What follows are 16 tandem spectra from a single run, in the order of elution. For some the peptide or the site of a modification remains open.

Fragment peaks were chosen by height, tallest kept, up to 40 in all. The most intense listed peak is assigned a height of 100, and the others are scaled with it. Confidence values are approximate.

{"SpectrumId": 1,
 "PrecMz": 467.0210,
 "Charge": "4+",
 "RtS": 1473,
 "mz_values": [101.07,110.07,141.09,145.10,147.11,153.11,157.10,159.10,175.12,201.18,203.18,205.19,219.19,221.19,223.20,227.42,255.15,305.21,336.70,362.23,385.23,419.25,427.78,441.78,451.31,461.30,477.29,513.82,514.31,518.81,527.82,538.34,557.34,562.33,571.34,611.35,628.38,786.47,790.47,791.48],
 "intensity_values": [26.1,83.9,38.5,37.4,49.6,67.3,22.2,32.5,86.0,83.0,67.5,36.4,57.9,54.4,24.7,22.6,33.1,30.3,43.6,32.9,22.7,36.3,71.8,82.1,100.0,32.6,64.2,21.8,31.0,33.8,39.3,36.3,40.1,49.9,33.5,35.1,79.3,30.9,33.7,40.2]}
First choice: (+304.21)-NRPPLATSAN(+0.98)SK(+304.21), 85%
Marked peaks:
- 305.21: cleaved tag
- 336.70: b3++
- 385.23: b4++
- 419.25: b1
- 441.78: b5++
- 451.31: y1
- 477.29: b6++
- 518.81: b7-H2O++
- 527.82: b7++
- 538.34: y2
- 557.34: b2-H2O
- 562.33: b8-H2O++
- 571.34: b8++

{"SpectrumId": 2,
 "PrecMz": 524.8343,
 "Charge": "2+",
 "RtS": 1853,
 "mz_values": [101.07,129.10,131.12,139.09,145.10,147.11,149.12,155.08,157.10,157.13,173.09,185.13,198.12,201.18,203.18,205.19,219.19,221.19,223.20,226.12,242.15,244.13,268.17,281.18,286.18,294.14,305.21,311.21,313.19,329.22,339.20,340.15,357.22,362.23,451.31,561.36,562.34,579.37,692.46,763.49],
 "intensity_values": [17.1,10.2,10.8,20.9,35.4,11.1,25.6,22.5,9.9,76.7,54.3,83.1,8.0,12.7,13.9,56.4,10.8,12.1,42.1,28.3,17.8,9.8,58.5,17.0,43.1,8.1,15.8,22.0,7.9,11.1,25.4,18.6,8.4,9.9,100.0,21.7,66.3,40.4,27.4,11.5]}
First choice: LATALQK(+304.21), 98%
Marked peaks:
- 101.07: immonium Q
- 145.10: internal-AT-CO
- 155.08: internal-AT-H2O
- 157.13: a2
- 173.09: internal-AT
- 185.13: b2
- 242.15: internal-LQ
- 268.17: b3-H2O
- 286.18: b3
- 305.21: cleaved tag
- 313.19: internal-ALQ
- 329.22: a4
- 339.20: b4-H2O
- 357.22: b4
- 451.31: y1
- 561.36: y2-H2O
- 562.34: y2-NH3
- 579.37: y2
- 692.46: y3
- 763.49: y4

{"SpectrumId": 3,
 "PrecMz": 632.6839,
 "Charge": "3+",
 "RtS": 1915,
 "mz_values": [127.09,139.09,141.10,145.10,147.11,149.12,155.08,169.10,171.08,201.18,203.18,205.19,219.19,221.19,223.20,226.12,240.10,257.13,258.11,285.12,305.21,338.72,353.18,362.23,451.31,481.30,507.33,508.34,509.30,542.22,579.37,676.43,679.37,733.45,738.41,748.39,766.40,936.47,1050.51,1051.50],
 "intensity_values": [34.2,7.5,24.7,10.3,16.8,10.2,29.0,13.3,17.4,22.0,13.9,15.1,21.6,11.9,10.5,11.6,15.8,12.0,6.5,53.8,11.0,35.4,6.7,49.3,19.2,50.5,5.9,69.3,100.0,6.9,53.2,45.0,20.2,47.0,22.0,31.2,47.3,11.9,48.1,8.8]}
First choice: (+304.21)-GFP(+15.99)GSP(+15.99)GNIGPAGK(+304.21), 75%
Marked peaks:
- 127.09: internal-GP-CO
- 155.08: internal-GP
- 169.10: internal-PA
- 171.08: internal-P(+15.99)G
- 226.12: internal-GPA
- 240.10: internal-P(+15.99)GS-H2O
- 258.11: internal-P(+15.99)GS
- 285.12: internal-P(+15.99)GN
- 338.72: y4++
- 362.23: b1
- 451.31: y1
- 481.30: a2
- 508.34: y2
- 509.30: b2
- 542.22: internal-P(+15.99)GSP(+15.99)GN
- 579.37: y3
- 676.43: y4
- 679.37: b4
- 733.45: y5
- 738.41: a5
- 748.39: b5-H2O
- 766.40: b5
- 936.47: b7
- 1050.51: b8

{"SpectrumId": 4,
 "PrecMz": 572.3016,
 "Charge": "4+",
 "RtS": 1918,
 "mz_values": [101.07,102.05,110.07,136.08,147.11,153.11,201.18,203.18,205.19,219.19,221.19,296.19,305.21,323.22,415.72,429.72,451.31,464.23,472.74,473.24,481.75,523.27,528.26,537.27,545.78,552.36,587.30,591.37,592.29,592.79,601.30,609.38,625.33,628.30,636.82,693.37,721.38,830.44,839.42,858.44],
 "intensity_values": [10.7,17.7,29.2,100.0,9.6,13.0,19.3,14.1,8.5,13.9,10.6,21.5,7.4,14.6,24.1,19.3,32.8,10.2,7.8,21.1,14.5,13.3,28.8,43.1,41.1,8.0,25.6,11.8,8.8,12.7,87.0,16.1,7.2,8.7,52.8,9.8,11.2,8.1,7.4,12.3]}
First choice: unknown

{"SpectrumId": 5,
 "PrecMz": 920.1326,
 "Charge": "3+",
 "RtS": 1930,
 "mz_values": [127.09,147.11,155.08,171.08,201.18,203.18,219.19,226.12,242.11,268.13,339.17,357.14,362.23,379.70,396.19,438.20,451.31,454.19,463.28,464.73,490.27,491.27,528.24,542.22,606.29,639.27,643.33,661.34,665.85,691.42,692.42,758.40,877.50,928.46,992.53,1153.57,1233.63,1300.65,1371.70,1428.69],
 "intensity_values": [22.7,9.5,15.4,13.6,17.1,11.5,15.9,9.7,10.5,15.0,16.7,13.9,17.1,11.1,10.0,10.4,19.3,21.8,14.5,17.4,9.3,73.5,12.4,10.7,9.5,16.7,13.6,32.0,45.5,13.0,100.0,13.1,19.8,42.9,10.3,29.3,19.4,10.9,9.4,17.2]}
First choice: (+304.21)-GEP(+15.99)GPP(+15.99)GPAGFAGPP(+15.99)GADGQP(+15.99)GAK(+304.21), 75%
Marked peaks:
- 127.09: internal-GP-CO
- 155.08: internal-GP
- 171.08: internal-P(+15.99)G
- 226.12: internal-GPA
- 242.11: internal-QP(+15.99)
- 268.13: internal-P(+15.99)GP
- 339.17: internal-P(+15.99)GPA
- 357.14: internal-P(+15.99)GAD
- 362.23: b1
- 438.20: internal-P(+15.99)GPP(+15.99)G
- 451.31: y1
- 454.19: internal-PP(+15.99)GAD
- 463.28: a2
- 491.27: b2
- 542.22: internal-P(+15.99)GADGQ
- 643.33: b4-H2O
- 661.34: b4
- 665.85: y11++
- 692.42: y4
- 758.40: b5
- 877.50: y6
- 928.46: b7
- 992.53: y7
- 1153.57: b10
- 1233.63: y10
- 1300.65: b11
- 1371.70: b12
- 1428.69: b13

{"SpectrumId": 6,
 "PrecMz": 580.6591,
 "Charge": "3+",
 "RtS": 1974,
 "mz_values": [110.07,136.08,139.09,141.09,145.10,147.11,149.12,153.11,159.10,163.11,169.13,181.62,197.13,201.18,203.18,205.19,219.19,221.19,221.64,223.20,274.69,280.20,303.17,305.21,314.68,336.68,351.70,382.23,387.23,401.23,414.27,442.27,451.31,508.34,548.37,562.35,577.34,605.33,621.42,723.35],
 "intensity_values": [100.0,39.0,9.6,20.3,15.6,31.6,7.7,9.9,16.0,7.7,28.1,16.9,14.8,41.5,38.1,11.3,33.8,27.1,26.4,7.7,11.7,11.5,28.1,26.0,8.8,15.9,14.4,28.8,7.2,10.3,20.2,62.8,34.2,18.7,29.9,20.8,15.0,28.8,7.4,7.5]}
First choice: (+304.21)-HYPVFENPK(+304.21) as its M+1 isotope, 75%; alternatively (+304.21)-HYPVFEN(+0.98)PK(+304.21), 20%
Marked peaks (top candidate):
- 110.07: immonium H
- 136.08: immonium Y
- 169.13: internal-PV-CO
- 197.13: internal-PV
- 221.64: b1++
- 274.69: y2++
- 303.17: b2++
- 305.21: cleaved tag
- 351.70: b3++
- 401.23: b4++
- 414.27: a1
- 442.27: b1
- 451.31: y1
- 548.37: y2
- 577.34: a2
- 605.33: b2

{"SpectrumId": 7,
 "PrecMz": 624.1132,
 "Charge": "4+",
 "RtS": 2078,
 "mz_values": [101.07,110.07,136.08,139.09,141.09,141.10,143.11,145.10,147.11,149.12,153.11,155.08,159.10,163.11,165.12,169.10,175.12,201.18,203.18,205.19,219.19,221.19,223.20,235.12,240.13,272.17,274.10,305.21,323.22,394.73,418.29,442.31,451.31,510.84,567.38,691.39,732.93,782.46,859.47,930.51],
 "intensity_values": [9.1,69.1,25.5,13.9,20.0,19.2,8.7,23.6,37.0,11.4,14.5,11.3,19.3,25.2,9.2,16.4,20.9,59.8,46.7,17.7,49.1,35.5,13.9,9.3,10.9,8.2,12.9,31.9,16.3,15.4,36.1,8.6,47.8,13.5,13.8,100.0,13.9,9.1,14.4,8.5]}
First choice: (+304.21)-LTGDPAAVTN(+0.98)DIHK(+304.21)K(+304.21), 90%
Marked peaks:
- 110.07: immonium H
- 240.13: internal-PAA
- 305.21: cleaved tag
- 418.29: b1
- 442.31: y2++
- 451.31: y1
- 510.84: y3++
- 567.38: y4++
- 691.39: b4
- 732.93: y7++
- 782.46: y8++
- 859.47: b6
- 930.51: b7

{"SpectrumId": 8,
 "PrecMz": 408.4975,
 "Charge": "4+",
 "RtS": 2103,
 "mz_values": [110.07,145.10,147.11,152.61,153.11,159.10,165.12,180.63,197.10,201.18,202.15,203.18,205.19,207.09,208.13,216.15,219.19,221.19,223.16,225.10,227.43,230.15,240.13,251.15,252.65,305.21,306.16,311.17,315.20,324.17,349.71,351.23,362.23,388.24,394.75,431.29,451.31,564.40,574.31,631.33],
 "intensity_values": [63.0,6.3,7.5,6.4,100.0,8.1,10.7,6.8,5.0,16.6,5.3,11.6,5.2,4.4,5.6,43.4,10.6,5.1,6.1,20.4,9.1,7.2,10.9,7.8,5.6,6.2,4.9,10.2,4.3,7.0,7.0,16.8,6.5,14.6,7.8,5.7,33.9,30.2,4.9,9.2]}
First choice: (+304.21)-T(-18.01)ADGIVSHLK(+304.21), 85%
Marked peaks:
- 110.07: immonium H
- 305.21: cleaved tag
- 324.17: internal-VSH
- 351.23: y3++
- 388.24: b1
- 394.75: y4++
- 431.29: a2
- 451.31: y1
- 564.40: y2
- 574.31: b3
- 631.33: b4

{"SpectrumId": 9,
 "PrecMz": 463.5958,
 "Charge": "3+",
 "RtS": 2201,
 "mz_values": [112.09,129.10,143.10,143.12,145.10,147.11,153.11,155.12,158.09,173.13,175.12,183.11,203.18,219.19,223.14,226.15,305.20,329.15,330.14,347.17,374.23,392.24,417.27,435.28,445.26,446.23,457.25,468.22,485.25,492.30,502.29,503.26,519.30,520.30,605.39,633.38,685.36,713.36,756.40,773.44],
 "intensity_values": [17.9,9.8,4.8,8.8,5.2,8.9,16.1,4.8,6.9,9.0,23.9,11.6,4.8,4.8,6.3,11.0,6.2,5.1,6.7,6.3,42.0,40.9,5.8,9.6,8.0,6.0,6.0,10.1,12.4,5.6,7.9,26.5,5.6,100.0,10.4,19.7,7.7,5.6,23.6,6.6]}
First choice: (+304.21)-SAGIAS(-18.01)LGVGDR, 85%
Marked peaks:
- 112.09: immonium R-NH3
- 155.12: internal-S(-18.01)L-CO
- 158.09: y1-NH3
- 175.12: y1
- 183.11: internal-S(-18.01)L
- 329.15: y3-H2O
- 330.14: y3-NH3
- 347.17: y3
- 392.24: b1
- 435.28: a2
- 445.26: b2-H2O
- 446.23: y4
- 485.25: y5-H2O
- 492.30: a3
- 502.29: b3-H2O
- 503.26: y5
- 520.30: b3
- 605.39: a4
- 633.38: b4
- 685.36: y7
- 756.40: y8
- 773.44: b6

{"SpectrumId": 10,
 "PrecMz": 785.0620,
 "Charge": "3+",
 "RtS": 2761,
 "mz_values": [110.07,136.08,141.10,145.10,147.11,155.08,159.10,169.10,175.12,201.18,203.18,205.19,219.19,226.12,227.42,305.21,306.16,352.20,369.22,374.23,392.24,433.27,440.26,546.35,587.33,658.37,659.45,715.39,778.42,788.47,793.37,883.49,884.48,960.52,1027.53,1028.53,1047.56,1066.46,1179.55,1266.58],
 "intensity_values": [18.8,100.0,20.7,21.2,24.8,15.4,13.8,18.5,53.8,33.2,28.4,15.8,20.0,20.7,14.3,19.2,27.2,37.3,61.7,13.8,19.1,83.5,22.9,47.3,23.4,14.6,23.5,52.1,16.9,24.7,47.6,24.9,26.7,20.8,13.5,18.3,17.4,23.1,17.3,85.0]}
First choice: (+304.21)-QLLEGDSYDSGPAGAFAPPR as its M+1 isotope, 99%
Marked peaks:
- 136.08: immonium Y
- 155.08: internal-GP
- 169.10: internal-PA
- 175.12: y1
- 226.12: internal-GPA
- 352.20: y3-NH3
- 369.22: y3
- 433.27: b1
- 440.26: y4
- 546.35: b2
- 587.33: y5
- 658.37: y6
- 659.45: b3
- 715.39: y7
- 788.47: b4
- 883.49: y9
- 960.52: b6
- 1027.53: y11
- 1028.53: y11 isotope
- 1047.56: b7

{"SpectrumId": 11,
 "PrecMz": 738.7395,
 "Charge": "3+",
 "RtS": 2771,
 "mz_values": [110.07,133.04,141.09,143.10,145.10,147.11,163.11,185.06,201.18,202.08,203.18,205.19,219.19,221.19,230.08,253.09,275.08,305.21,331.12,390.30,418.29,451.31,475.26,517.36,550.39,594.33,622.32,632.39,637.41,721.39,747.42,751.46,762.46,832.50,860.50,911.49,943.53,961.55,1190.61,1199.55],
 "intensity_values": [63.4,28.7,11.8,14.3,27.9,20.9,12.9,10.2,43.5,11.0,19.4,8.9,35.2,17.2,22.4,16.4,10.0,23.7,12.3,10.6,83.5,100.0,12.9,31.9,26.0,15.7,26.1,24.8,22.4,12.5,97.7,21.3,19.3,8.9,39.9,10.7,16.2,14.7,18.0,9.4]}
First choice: (+304.21)-IVDDLTNNLC(+57.02)NSVK(+304.21) as its M+1 isotope, 55%; alternatively (+304.21)-IVDDLTNN(+0.98)LC(+57.02)NSVK(+304.21), 20%; alternatively (+304.21)-IVDDLTN(+0.98)NLC(+57.02)NSVK(+304.21), 10%
Marked peaks (top candidate):
- 133.04: immonium C(cam)
- 202.08: internal-NS
- 275.08: internal-C(+57.02)N
- 390.30: a1
- 418.29: b1
- 451.31: y1
- 517.36: b2
- 550.39: y2
- 632.39: b3
- 637.41: y3
- 747.42: b4
- 751.46: y4
- 832.50: a5
- 860.50: b5
- 911.49: y5
- 943.53: b6-H2O
- 961.55: b6

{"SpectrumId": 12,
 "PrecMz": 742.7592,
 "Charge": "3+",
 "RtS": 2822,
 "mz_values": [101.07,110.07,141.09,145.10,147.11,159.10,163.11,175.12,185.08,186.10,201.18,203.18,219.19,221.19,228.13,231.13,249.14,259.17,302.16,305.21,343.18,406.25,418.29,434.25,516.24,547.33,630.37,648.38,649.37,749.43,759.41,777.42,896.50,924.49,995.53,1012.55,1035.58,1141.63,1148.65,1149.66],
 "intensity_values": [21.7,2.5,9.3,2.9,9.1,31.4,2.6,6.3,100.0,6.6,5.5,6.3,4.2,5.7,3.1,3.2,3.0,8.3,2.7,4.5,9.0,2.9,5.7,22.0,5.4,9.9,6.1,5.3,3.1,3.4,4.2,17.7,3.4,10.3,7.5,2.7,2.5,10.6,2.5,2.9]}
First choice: (+304.21)-LC(+57.02)AATAAILSK(+304.21)PEDR as its M+2 isotope, 85%
Marked peaks:
- 175.12: y1
- 418.29: b1
- 516.24: y4
- 649.37: b3
- 1035.58: y6
- 1148.65: y7
- 1149.66: y7 isotope

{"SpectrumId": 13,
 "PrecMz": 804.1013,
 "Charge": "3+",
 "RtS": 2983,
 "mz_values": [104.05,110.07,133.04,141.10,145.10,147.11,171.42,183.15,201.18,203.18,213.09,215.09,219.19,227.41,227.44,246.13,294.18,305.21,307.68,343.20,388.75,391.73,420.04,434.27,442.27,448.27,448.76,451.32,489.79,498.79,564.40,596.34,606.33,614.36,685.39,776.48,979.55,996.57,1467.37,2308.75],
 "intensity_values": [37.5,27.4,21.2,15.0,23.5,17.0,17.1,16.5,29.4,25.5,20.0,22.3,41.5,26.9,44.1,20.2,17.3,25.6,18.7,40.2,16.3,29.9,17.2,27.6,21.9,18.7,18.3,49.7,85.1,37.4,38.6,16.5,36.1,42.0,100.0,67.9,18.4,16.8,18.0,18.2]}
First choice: (+304.21)-HTAAPLTMTMC(+57.02)LPDLK(+304.21) as its M+2 isotope, 99%
Marked peaks:
- 104.05: immonium M
- 110.07: immonium H
- 133.04: immonium C(cam)
- 305.21: cleaved tag
- 307.68: b3++
- 343.20: b4++
- 388.75: y4++
- 391.73: b5++
- 442.27: b1
- 448.27: b6++
- 451.32: y1
- 489.79: b7-H2O++
- 498.79: b7++
- 564.40: y2
- 596.34: b3-H2O
- 614.36: b3
- 685.39: b4
- 776.48: y4
- 996.57: b7

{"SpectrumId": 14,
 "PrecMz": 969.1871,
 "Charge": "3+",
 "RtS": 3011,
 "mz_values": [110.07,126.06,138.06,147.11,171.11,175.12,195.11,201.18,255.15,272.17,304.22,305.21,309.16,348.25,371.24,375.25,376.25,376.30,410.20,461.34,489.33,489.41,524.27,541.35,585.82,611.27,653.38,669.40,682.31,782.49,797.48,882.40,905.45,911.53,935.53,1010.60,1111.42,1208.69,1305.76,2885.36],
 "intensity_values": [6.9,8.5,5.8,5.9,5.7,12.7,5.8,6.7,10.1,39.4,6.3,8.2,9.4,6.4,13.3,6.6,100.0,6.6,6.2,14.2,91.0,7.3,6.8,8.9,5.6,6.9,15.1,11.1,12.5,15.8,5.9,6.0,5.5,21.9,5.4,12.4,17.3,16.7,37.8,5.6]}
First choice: (+304.21)-AIPPNTSNAAENDPPTVELQGLVPR as its M+1 isotope, 95%
Marked peaks:
- 171.11: internal-GL
- 175.12: y1
- 195.11: internal-PP
- 255.15: y2-NH3
- 272.17: y2
- 309.16: internal-PPN
- 371.24: y3
- 376.25: b1
- 410.20: internal-PPNT
- 461.34: a2
- 489.33: b2
- 524.27: internal-PPTVE
- 541.35: y5
- 653.38: y12++
- 669.40: y6
- 782.49: y7
- 797.48: b5
- 911.53: y8
- 1010.60: y9
- 1208.69: y11
- 1305.76: y12

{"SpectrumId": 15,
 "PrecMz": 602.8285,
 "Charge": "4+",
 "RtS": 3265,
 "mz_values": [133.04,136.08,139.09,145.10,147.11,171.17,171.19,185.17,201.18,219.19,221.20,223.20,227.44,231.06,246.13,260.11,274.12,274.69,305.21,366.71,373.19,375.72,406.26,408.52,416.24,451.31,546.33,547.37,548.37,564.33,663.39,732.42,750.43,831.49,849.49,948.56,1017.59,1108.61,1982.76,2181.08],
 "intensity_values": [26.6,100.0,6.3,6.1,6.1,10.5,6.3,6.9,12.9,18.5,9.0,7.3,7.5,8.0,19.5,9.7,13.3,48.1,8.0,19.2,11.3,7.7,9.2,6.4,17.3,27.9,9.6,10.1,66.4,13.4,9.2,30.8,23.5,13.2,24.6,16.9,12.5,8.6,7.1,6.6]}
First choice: (+304.21)-TGTVSVVC(+57.02)LVN(+0.98)DFYPK(+304.21), 80%; alternatively (+304.21)-TGTVSVVC(+57.02)LVNDFYPK(+304.21) as its M+1 isotope, 10%
Marked peaks (top candidate):
- 133.04: immonium C(cam)
- 136.08: immonium Y
- 231.06: internal-N(+0.98)D
- 260.11: internal-VC(+57.02)
- 274.12: internal-C(+57.02)L
- 274.69: y2++
- 373.19: internal-VC(+57.02)L
- 406.26: b1
- 451.31: y1
- 548.37: y2
- 564.33: b3
- 663.39: b4
- 732.42: b5-H2O
- 750.43: b5
- 831.49: b6-H2O
- 849.49: b6
- 948.56: b7

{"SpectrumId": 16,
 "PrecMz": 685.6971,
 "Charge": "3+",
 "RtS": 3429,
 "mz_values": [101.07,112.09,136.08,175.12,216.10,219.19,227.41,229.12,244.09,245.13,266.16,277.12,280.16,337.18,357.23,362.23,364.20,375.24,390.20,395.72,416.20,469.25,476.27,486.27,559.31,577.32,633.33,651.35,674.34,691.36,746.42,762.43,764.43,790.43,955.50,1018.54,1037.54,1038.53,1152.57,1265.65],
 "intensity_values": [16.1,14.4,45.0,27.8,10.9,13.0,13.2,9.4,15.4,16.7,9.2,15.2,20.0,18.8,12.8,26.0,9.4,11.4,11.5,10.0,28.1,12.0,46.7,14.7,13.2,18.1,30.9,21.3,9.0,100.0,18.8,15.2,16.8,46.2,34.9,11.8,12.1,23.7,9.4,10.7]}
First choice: unknown

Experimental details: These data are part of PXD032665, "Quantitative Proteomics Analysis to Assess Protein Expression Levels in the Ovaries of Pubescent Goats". Derived from Capra hircus. Recorded for this sample: strain: Anhui white goat; material: ovary; itraq mix: prepubertal and pubertal ovaries. enzyme=trypsin. Acquired on Q Exactive HF.